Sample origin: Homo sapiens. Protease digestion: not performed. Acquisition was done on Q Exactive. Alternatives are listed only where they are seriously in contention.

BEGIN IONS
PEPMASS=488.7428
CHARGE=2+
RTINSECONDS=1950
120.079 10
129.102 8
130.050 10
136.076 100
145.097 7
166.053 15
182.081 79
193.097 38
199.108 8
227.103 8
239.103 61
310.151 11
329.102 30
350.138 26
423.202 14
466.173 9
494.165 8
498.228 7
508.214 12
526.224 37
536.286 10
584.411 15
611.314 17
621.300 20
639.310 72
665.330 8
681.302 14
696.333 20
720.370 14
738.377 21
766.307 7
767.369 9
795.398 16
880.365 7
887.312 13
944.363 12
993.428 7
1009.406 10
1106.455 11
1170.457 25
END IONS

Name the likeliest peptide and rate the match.
TAHSELVGY - 99%

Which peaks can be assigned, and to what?
136.076 imm. Y
145.097 a2
182.081 y1
239.103 y2
310.151 b3
498.228 a5
508.214 b5-H2O
526.224 b5
611.314 a6
621.300 b6-H2O
639.310 b6
720.370 b7-H2O
738.377 b7
795.398 b8